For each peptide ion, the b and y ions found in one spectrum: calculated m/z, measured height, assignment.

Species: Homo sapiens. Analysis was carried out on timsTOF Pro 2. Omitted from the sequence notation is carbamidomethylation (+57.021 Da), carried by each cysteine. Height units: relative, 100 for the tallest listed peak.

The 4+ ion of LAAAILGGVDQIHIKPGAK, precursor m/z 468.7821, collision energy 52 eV
  256.166	84 = b3
  275.171	90 = y3
  372.224	73 = y4
  500.319	100 = y5
  603.354	41 = y11^2

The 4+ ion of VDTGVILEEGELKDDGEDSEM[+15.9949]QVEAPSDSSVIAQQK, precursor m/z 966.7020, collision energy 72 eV
  215.103	79 = b2
  275.171	61 = y2
  316.150	46 = b3
  373.172	24 = b4
  403.230	23 = y3
  472.240	58 = b5
  474.267	72 = y4
  488.259	74 = y9^2
  580.301	86 = y11^2
  585.324	74 = b6
  587.351	56 = y5
  615.820	74 = y12^2
  686.420	100 = y6
  698.408	37 = b7
  773.452	22 = y7
  827.451	35 = b8
  860.484	45 = y8
  867.422	75 = y16^2
  900.431	58 = b17^2
  956.494	53 = b9
  975.460	13 = y18^2
  975.511	62 = y9
  1001.460	47 = b19^2
  1032.973	28 = y19^2
  1062.543	33 = y10
  1142.558	32 = b11
  1159.595	70 = y11
  1203.529	74 = b22^2
  1230.632	12 = y12
  1359.675	69 = y13
  1401.629	11 = b26^2
  1640.238	23 = y30^2

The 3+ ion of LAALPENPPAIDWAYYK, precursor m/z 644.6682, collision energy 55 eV
  185.128	37 = b2
  237.123	45 = y3^2
  256.166	61 = b3
  310.176	100 = y2
  369.250	25 = b4
  473.239	30 = y3
  544.277	47 = y4
  563.782	55 = y9^2
  595.345	29 = b6
  612.308	63 = y10^2
  730.356	64 = y5
  806.441	37 = b8
  845.383	71 = y6
  874.438	7 = y15^2
  903.493	15 = b9
  958.467	57 = y7
  1029.504	89 = y8
  1126.557	25 = y9
  1223.609	41 = y10
  1337.652	22 = y11

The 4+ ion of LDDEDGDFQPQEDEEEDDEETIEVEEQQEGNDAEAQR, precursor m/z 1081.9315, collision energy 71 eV
  229.118	84 = b2
  252.132	51 = y4^2
  303.178	62 = y2
  374.215	96 = y3
  473.188	100 = b4
  503.257	71 = y4
  574.294	99 = y5
  588.215	83 = b5
  645.236	56 = b6
  689.321	29 = y6
  760.263	81 = b7
  860.386	58 = y8
  866.374	62 = y15^2
  907.332	54 = b8
  922.917	75 = y16^2
  973.440	77 = y17^2
  989.428	11 = y9
  1035.390	46 = b9
  1117.487	56 = y10
  1245.545	27 = y11
  1374.588	22 = y12
  1389.544	44 = b12
  1602.699	31 = y14
  1645.664	70 = y28^2
  1731.742	34 = y15

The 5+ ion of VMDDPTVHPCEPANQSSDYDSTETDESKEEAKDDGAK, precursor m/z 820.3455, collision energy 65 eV
  275.171	100 = y3
  505.225	30 = y5
  641.266	65 = b11^2
  659.271	51 = b6
  833.400	39 = y8
  920.408	94 = y17^2
  962.443	65 = y9
  1059.453	81 = y19^2
  1177.570	59 = y11

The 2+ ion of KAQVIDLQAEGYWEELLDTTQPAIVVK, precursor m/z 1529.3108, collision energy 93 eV
  328.198	69 = b3
  427.266	100 = b4
  540.350	63 = b5
  626.424	75 = y6
  655.377	45 = b6
  768.461	73 = b7
  896.520	30 = b8
  956.578	65 = y9
  967.557	68 = b9
  1297.773	39 = y12

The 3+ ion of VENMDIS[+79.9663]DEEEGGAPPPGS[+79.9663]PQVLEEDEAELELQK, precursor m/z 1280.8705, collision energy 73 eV
  229.118	55 = b2
  275.171	76 = y2
  343.161	73 = b3
  388.255	92 = y3
  474.202	47 = b4
  480.256	52 = y8^2
  517.298	61 = y4
  589.229	47 = b5
  630.382	92 = y5
  702.313	100 = b6
  723.354	58 = y12^2
  759.425	79 = y6
  830.462	74 = y7
  885.444	67 = y15^2
  959.504	50 = y8
  984.338	58 = b8
  1045.980	52 = y18^2
  1074.531	38 = y9
  1094.506	61 = y19^2
  1113.381	8 = b9
  1143.033	93 = y20^2
  1178.551	44 = y21^2
  1203.574	29 = y10
  1235.573	55 = y23^2
  1242.423	54 = b10
  1300.094	35 = y24^2
  1332.617	43 = y11
  1364.615	40 = y25^2
  1371.466	12 = b11
  1428.487	30 = b12
  1445.701	58 = y12
  1485.509	19 = b13
  1544.769	35 = y13
  1556.546	50 = b14
  1653.599	39 = b15
  1672.828	8 = y14
  1684.205	47 = y30^2
  1750.651	18 = b16
  1769.880	22 = y15
  1904.726	21 = b18
  1936.879	18 = y16

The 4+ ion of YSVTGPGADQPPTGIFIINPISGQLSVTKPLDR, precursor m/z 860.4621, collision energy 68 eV
  451.219	73 = b4
  500.283	18 = y4
  628.378	47 = y5
  650.865	100 = y12^2
  729.425	75 = y6
  755.933	74 = y14^2
  812.954	61 = y15^2
  848.378	62 = b9
  915.526	67 = y8
  976.437	59 = b10
  999.573	94 = y18^2
  1183.676	48 = y22^2
  1213.690	35 = y11
  1232.202	28 = y23^2
  1300.722	25 = y12
  1328.612	34 = b14
  1441.696	27 = b15
  1510.859	27 = y14
  1588.764	29 = b16
  1624.902	67 = y15